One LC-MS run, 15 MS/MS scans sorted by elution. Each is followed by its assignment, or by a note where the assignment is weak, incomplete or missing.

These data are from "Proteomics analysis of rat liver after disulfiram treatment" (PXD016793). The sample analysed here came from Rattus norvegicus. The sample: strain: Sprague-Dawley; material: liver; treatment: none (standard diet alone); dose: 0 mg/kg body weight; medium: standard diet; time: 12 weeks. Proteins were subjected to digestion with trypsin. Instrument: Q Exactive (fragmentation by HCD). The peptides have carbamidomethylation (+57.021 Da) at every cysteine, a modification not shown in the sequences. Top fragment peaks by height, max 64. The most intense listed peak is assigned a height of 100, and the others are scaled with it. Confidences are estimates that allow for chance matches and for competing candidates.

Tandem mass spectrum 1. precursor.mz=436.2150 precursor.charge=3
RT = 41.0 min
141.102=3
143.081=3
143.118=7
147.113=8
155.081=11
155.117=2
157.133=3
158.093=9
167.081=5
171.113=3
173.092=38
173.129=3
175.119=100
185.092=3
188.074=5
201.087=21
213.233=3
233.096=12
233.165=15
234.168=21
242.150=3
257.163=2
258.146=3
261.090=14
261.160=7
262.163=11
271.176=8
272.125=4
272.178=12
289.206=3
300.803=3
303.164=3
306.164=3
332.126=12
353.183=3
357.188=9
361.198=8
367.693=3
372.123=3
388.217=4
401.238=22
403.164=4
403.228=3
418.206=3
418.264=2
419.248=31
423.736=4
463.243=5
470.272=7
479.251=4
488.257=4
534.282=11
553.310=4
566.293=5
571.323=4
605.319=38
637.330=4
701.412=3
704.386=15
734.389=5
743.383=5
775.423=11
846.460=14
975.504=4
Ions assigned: y1 (175.119), y3 (463.243), y4 (534.282), y5 (605.319), y5^2 (303.164), y6 (704.386), y7 (775.423), y7^2 (388.217), y8 (846.460), y8^2 (423.736), y9 (975.504), y9^2 (488.257), b2 (201.087), b3 (332.126), y1-NH3 (158.093), y9-H2O^2 (479.251), a2 (173.092), internal AA (143.081), internal AV-CO (143.118), internal AV (171.113), internal EM-CO (233.096), internal AAV (242.150), internal EM (261.090), internal EAA (272.125), internal MEAA (403.164)
Best hit: AEMEAAVAACKR
How sure: 99%
Other contenders: none
Elemental formula: C52H91N17O18S2; Calculated monoisotopic mass: 1305.6169 Da; Intensity explained: 58%; Organism: Rattus norvegicus

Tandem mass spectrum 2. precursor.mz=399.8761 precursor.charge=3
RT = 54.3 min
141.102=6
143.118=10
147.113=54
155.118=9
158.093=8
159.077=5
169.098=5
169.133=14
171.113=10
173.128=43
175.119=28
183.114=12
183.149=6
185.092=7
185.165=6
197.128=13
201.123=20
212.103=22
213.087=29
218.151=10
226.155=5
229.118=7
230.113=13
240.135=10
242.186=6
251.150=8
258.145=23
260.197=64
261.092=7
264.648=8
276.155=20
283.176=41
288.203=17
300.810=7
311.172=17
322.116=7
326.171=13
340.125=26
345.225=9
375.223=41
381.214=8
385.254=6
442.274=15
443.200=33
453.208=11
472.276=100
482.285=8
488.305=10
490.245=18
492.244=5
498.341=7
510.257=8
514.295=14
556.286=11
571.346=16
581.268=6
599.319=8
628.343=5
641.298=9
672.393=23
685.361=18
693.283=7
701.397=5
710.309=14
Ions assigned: y1 (147.113), y2 (276.155), y3 (375.223), y4 (488.305), b3 (340.125), b4 (453.208), b5 (581.268), b6 (710.309), y2-H2O (258.145), b3-H2O (322.116), b6-NH3 (693.283)
Best hit: DSHIQEIVEK
How sure: 99%
Other contenders: none
Elemental formula: C51H84N14O19; Calculated monoisotopic mass: 1196.6037 Da; Intensity explained: 21%; Organism: Rattus norvegicus
Another precursor seems to contribute: GRNDLMEYAK/3 at m/z 399.53, with y2 (218.151), y3 (381.214), b4 (443.200), y4 (510.257), b5 (556.286), y5 (641.298)

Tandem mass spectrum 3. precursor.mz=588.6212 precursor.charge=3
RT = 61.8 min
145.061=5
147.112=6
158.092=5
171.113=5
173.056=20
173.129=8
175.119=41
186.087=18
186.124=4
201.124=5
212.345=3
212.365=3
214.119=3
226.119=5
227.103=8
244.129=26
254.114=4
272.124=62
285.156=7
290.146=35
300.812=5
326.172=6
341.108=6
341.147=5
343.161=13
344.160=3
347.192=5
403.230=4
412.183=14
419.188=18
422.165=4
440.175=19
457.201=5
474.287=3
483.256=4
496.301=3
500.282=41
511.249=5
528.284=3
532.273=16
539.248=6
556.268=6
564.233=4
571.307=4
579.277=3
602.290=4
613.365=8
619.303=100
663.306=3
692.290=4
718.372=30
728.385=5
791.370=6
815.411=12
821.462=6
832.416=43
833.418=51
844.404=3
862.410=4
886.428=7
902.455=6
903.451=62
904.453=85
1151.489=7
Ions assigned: y1 (175.119), y2 (290.146), y3 (403.230), y4 (500.282), y5 (613.365), y6 (728.385), y8 (902.455), b3 (326.172), b6 (663.306), b7 (791.370), b8 (862.410), b11 (1151.489), y1-NH3 (158.092), y4-NH3 (483.256), b8-H2O (844.404)
Best hit: VPEHAEQASSDIPLDR
How sure: 99%
Other contenders: none
Elemental formula: C74H118N22O28; Calculated monoisotopic mass: 1762.8486 Da; Intensity explained: 19%; Organism: Rattus norvegicus
Another precursor seems to contribute: DGVANVSIEDR/2 at m/z 587.79, with b2 (173.056), b3 (272.124), b4 (343.161), y3 (419.188), b5 (457.201), y4 (532.273), b6 (556.268), y5 (619.303), y6 (718.372), y7 (832.416), y8 (903.451)

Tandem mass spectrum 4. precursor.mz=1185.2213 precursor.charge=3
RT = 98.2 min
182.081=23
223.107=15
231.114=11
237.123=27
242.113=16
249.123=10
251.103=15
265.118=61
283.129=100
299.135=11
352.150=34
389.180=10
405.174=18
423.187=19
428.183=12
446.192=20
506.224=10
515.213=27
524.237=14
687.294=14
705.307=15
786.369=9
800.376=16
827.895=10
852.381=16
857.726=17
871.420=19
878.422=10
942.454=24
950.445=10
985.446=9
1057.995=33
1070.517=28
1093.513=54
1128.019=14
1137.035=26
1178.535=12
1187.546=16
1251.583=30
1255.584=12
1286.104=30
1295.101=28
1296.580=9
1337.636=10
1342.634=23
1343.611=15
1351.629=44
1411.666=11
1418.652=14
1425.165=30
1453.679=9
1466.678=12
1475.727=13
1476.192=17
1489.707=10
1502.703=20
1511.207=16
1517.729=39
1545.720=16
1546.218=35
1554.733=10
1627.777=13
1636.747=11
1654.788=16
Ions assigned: y1 (182.081), y2 (283.129), y3 (446.192), y6 (705.307), y7 (852.381), b7 (800.376), b8 (871.420), b9 (942.454), b10 (1070.517), b12 (1255.584), b13 (1418.652), b14 (1517.729), b15 (1654.788), b15^2 (827.895), b16^2 (878.422), b18^2 (950.445), b21^2 (1057.995), b22^2 (1093.513), b23^2 (1137.035), b24^2 (1187.546), b25^2 (1251.583), b26^2 (1295.101), b27^2 (1351.629), b28^2 (1425.165), b30^2 (1511.207), b31^2 (1554.733), y2-H2O (265.118), y3-H2O (428.183), y4-H2O (515.213), y6-H2O (687.294), b19-NH3^2 (985.446), b23-H2O^2 (1128.019), b24-H2O^2 (1178.535), b26-H2O^2 (1286.104), b27-H2O^2 (1342.634), b29-H2O^2 (1466.678), b30-NH3^2 (1502.703), b31-H2O^2 (1545.720), b31-NH3^2 (1546.218), internal SY-CO (223.107), internal FT-H2O (231.114), internal FT (249.123), internal SY (251.103), internal SYT (352.150), internal TASY (423.187)
Best hit: RAVANCQAAQGQYVHTGSSGAASTQSLFTASYTY
How sure: 99%
Other contenders: none
Elemental formula: C151H229N45O53S; Calculated monoisotopic mass: 3552.6328 Da; Intensity explained: 81%; Organism: Rattus norvegicus

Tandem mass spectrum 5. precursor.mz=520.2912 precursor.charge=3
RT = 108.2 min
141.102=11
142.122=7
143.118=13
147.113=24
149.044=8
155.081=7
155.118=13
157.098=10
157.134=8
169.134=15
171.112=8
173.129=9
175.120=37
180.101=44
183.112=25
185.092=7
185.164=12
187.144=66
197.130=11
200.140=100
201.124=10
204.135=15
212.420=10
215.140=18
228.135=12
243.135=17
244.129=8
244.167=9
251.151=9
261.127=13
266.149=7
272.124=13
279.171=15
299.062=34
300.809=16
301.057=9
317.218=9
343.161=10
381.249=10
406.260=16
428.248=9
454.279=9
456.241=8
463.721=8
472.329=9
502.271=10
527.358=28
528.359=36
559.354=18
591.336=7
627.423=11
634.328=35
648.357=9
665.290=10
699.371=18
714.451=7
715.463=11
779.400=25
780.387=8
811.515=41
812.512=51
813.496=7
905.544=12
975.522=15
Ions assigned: y1 (175.120), y5 (634.328), y8 (975.522), b3 (272.124), b4 (343.161), b5 (456.241), b7 (699.371), y4-H2O (502.271), a3 (244.129), a5 (428.248)
Best hit: GDVALKDIINPTFR
How sure: 90%
Other contenders: none
Elemental formula: C70H115N19O21; Calculated monoisotopic mass: 1557.8515 Da; Intensity explained: 15%; Organism: Rattus norvegicus

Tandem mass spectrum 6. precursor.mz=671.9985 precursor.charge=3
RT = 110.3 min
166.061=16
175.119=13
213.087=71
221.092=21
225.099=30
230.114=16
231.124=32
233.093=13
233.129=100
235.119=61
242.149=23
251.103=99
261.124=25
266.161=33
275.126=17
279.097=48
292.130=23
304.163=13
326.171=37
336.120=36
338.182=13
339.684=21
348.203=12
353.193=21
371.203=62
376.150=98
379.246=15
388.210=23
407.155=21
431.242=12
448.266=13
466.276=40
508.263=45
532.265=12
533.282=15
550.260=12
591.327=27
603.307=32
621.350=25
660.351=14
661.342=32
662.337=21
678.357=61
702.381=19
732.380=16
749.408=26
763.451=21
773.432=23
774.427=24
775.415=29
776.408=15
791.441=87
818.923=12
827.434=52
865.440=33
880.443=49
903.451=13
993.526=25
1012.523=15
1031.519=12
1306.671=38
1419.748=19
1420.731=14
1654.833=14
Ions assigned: y1 (175.119), y2 (304.163), y4 (532.265), y5 (603.307), y6 (702.381), y7 (865.440)
Best hit: EGQVYGETTAIYVAVEER
How sure: 90%
Other contenders: none
Elemental formula: C88H136N22O32; Calculated monoisotopic mass: 2012.9691 Da; Intensity explained: 6%; Organism: Rattus norvegicus

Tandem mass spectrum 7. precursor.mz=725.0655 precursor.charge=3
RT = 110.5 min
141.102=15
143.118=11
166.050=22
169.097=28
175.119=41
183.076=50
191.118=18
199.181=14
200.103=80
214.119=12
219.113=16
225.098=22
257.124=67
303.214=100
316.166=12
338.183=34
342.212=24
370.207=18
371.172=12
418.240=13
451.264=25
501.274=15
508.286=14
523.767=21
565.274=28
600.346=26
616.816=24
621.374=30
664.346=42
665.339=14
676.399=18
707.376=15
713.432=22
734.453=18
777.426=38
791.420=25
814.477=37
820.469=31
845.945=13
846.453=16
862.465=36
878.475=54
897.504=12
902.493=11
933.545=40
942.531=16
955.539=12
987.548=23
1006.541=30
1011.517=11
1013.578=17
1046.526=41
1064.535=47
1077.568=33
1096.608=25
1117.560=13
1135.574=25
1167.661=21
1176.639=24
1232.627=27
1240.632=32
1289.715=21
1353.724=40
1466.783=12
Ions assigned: y1 (175.119), y2 (303.214), y3 (418.240), y4 (565.274), y5 (664.346), y6 (777.426), y7 (878.475), y8 (1006.541), y9 (1077.568), y10 (1240.632), y11 (1353.724), y12 (1466.783), y14^2 (845.945), y15^2 (902.493), y17^2 (987.548), b2 (200.103), b3 (257.124), b4 (370.207), b7 (707.376), b8 (820.469), b9 (933.545), b10 (1096.608), b11 (1167.661), y4-CH4SO (501.274), y5-CH4SO (600.346), y6-CH4SO (713.432), y7-CH4SO (814.477), y8-CH4SO (942.531), y9-CH4SO (1013.578), y10-CH4SO (1176.639), y11-CH4SO (1289.715), y17-CH4SO^2 (955.539), b2-NH3 (183.076), a4 (342.212), internal SH (225.098), internal ISH (338.183), internal LISH (451.264), y14^2 isotope (846.453)
Best hit: AQGLISHIIYAQTLVM[Oxidation]DKR
How sure: 99%
Other contenders: none
Elemental formula: C96H161N27O28S; Calculated monoisotopic mass: 2172.1725 Da; Intensity explained: 69%; Organism: Rattus norvegicus

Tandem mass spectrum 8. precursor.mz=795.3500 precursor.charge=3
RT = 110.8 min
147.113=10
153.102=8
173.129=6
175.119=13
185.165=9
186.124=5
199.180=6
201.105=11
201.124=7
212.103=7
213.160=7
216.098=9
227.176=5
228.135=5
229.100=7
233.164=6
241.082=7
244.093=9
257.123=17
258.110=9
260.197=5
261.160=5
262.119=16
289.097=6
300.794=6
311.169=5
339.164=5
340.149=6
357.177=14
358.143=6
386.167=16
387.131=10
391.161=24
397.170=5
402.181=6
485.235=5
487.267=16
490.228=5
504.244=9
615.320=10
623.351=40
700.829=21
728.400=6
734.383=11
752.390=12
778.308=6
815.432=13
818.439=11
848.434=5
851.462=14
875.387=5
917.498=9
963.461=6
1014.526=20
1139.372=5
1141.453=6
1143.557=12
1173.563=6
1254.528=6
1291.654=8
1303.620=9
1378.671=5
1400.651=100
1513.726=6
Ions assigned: y1 (175.119), y5 (487.267), y6 (615.320), y7 (728.400), y8 (815.432), b2 (289.097), b3 (402.181), b9 (1139.372)
Best hit: CQLMDCSEDLGM[Oxidation]LSIQGPASR
How sure: 80%
Other contenders: CQLM[Oxidation]DCSEDLGMLSIQGPASR 10%
Organism: Rattus norvegicus

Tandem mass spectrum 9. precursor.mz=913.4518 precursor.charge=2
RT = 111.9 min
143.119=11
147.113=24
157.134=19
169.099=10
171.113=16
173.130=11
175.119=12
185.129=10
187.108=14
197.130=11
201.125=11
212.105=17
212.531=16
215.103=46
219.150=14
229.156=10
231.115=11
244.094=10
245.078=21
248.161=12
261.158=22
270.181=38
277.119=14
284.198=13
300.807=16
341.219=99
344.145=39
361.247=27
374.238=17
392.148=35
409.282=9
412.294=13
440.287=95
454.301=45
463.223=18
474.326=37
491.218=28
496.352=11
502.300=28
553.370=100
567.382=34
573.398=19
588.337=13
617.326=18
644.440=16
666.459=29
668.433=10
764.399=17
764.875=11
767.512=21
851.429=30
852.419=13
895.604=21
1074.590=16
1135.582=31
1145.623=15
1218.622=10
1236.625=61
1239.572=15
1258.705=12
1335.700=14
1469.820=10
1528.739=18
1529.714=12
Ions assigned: y1 (147.113), y2 (261.158), y3 (374.238), y4 (502.300), y5 (617.326), y6 (764.399), y7 (851.429), y10 (1135.582), y11 (1236.625), y12 (1335.700), b2 (215.103), b3 (344.145), b4 (491.218), y11-H2O (1218.622), a2 (187.108), a4 (463.223), internal DEF (392.148)
Best hit: VDEFVTGNLSFDQINK
How sure: 99%
Other contenders: none
Elemental formula: C81H124N20O28; Calculated monoisotopic mass: 1824.8894 Da; Intensity explained: 31%

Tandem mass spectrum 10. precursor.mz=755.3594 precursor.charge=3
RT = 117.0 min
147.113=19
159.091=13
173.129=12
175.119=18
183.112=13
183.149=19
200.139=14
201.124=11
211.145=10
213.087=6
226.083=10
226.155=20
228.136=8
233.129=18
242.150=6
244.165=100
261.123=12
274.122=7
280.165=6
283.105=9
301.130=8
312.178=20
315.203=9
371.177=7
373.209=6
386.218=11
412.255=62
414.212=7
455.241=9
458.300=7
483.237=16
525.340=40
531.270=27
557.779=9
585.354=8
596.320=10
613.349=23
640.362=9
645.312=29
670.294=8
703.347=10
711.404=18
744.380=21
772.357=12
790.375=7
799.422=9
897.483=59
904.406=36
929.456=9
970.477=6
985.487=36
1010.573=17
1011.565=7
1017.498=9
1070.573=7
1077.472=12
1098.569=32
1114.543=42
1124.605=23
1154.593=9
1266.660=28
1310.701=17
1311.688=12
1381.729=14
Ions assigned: y1 (175.119), y4 (531.270), y5 (645.312), y6 (744.380), y7 (904.406), y8 (1017.498), y9 (1114.543), y9^2 (557.779), b2 (274.122), b6 (703.347), b7 (790.375), b7-H2O (772.357), internal CPL (371.177)
Best hit: LCSTQLSLSCPLCVNPVCR
How sure: 99%
Other contenders: none
Elemental formula: C92H158N28O30S4; Calculated monoisotopic mass: 2263.0582 Da; Intensity explained: 21%; Organism: Rattus norvegicus
Another precursor seems to contribute: KAWNIWADIPAPK/2 at m/z 755.42, with y1 (147.113), b2 (200.139), y2 (244.165), y3 (315.203), b3 (386.218), y4 (412.255), y5 (525.340), b5 (613.349), y6 (640.362), y7 (711.404), b6 (799.422), y8 (897.483), b8 (985.487), b9 (1098.569), y10 (1124.605), b11 (1266.660), y12 (1381.729)

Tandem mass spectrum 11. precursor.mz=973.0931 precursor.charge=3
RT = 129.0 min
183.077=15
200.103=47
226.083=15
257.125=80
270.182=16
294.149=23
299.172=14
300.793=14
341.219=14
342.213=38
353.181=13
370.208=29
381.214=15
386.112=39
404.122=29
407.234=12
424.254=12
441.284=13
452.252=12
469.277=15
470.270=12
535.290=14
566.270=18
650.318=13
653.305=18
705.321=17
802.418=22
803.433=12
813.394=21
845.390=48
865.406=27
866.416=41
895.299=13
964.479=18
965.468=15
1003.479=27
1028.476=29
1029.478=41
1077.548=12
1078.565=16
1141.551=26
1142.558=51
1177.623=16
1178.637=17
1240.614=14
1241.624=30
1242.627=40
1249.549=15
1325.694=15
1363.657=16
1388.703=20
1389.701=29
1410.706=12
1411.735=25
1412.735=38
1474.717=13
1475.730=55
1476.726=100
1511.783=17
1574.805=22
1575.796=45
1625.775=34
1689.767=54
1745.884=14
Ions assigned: y4 (566.270), y5 (653.305), y7 (866.416), y8 (1003.479), y10 (1249.549), y14 (1689.767), y14^2 (845.390), y19^2 (1141.551), b3 (404.122), y7-CH4SO (802.418), y14-CH4SO (1625.775), y14-CH4SO^2 (813.394), b2-H2O (226.083), b3-H2O (386.112), b7-H2O (895.299)
Best hit: ENCMTNYTTIPTEIMDHNVSPFM[Oxidation]R
How sure: 90%
Other contenders: none
Elemental formula: C122H189N33O42S4; Calculated monoisotopic mass: 2916.2551 Da; Intensity explained: 26%; Organism: Rattus norvegicus
Another precursor seems to contribute: AQGLVSFVIYSQDQIM[Oxidation]K/2 at m/z 972.00, with b2 (200.103), b3 (257.125), y2 (294.149), b4 (370.208), y3 (407.234), b5 (469.277), y4 (535.290), y5 (650.318), y7 (865.406), y8 (1028.476), y10 (1240.614), y12 (1474.717)

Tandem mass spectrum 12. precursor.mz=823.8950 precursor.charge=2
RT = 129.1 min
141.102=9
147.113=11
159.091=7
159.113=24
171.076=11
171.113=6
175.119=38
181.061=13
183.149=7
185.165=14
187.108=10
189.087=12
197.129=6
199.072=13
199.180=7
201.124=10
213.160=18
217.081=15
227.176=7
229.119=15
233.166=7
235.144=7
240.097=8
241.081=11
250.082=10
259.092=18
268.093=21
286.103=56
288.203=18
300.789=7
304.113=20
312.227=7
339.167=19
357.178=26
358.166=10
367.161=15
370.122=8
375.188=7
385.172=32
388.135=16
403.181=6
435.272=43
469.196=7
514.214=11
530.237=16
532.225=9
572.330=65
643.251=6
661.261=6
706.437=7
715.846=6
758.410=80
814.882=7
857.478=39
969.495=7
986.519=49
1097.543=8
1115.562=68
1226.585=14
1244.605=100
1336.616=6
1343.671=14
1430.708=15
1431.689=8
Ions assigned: y1 (175.119), y2 (288.203), y3 (435.272), y4 (572.330), y5 (758.410), y6 (857.478), y7 (986.519), y8 (1115.562), y9 (1244.605), y10 (1343.671), y11 (1430.708), b2 (217.081), b3 (304.113), b4 (403.181), b5 (532.225), b6 (661.261), y7-NH3 (969.495), y8-H2O (1097.543), y9-H2O (1226.585), b2-H2O (199.072), b3-H2O (286.103), b4-H2O (385.172), b5-H2O (514.214), b6-H2O (643.251), a2 (189.087), a4 (375.188), p-H2O^2 (814.882), internal SV-CO (159.113), internal SV (187.108), internal VE-CO (201.124), internal VE (229.119), internal EE-H2O (241.081), internal EE (259.092), internal EEE-H2O (370.122), internal EEE (388.135), imm. W (159.091)
Best hit: ESSVEEEVWHFLR
How sure: 99%
Other contenders: none
Elemental formula: C74H107N19O24; Calculated monoisotopic mass: 1645.7736 Da; Intensity explained: 75%

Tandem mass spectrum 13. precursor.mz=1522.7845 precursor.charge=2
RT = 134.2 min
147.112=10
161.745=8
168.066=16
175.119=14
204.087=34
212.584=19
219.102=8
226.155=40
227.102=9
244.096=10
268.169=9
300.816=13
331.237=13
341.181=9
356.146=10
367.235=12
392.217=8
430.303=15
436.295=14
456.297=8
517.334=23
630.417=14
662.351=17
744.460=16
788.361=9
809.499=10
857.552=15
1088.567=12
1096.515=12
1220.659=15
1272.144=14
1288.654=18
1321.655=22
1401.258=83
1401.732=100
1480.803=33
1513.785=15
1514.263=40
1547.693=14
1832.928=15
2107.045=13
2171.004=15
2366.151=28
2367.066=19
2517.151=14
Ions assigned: y1 (147.112), y3 (331.237), y4 (430.303), y5 (517.334), y6 (630.417), y7 (744.460), y8 (857.552), y13 (1480.803), y16 (1832.928), y20 (2366.151), y22^2 (1288.654), y24^2 (1401.258), b2 (244.096), b6-NH3 (662.351), b18-NH3 (2171.004), p-H2O^2 (1513.785), p-NH3^2 (1514.263), internal PK (226.155), internal DPK (341.181), internal PKPL (436.295)
Best hit: QDPKPLPYLCHSQPYTFDINLSVALK
How sure: 90%
Other contenders: none
Elemental formula: C140H214N34O40S; Calculated monoisotopic mass: 3043.5477 Da; Intensity explained: 51%; Organism: Rattus norvegicus

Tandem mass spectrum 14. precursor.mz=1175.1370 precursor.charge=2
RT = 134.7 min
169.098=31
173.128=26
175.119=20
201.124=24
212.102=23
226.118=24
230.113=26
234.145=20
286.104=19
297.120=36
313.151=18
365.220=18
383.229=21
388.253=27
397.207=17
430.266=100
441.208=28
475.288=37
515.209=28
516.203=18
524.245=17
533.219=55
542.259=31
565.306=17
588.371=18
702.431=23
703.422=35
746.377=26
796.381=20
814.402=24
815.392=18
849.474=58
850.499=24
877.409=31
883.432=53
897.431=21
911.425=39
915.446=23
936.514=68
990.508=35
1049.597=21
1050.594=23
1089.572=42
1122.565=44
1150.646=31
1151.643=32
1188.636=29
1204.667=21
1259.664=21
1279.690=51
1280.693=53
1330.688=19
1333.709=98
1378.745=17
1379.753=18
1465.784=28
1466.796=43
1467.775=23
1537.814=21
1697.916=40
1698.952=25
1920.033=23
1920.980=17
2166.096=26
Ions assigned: y2 (234.145), y4 (430.266), b6 (703.422), b17 (1920.033)
Best hit: LPLEHLVEDQVAEVTFVPVSK
How sure: 60%
Other contenders: none of these 40%

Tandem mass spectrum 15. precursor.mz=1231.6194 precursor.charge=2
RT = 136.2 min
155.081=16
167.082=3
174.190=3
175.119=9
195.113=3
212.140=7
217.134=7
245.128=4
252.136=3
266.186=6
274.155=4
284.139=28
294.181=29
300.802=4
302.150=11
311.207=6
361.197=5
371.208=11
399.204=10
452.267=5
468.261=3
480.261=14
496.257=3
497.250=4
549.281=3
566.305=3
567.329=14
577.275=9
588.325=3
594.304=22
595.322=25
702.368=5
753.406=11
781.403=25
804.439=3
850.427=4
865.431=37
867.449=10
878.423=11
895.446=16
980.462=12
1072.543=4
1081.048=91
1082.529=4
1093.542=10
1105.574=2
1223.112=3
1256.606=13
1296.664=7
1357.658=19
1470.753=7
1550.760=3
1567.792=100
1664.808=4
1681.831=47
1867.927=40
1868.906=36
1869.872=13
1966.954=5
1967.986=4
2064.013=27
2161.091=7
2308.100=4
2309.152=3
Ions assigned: y1 (175.119), y2 (361.197), y4 (588.325), y5 (702.368), y6 (865.431), y7 (980.462), y8 (1093.542), y9 (1256.606), y10 (1357.658), y11 (1470.753), y12 (1567.792), y13 (1681.831), y14 (1867.927), y16 (2064.013), y17 (2161.091), y17^2 (1081.048), b2 (155.081), b3 (302.150), b4 (399.204), b5 (496.257), b6 (595.322), b7 (781.403), b8 (895.446), b10 (1105.574), y12-NH3 (1550.760), y13-NH3 (1664.808), y17-NH3^2 (1072.543), b3-H2O (284.139), b8-NH3 (878.423), a3 (274.155), a4 (371.208), a5 (468.261), a6 (567.329), a7 (753.406), a8 (867.449), p-NH3^2 (1223.112), internal PP (195.113), internal PF-CO (217.134), internal PF (245.128), internal PPV (294.181), internal PPVW (480.261), internal PVWN (497.250), internal PPVWN (594.304)
Best hit: GPFPPVWNPITYLDYNNLWR
How sure: 99%
Other contenders: none
Elemental formula: C120H164N28O29; Calculated monoisotopic mass: 2461.2219 Da; Intensity explained: 84%; Organism: Rattus norvegicus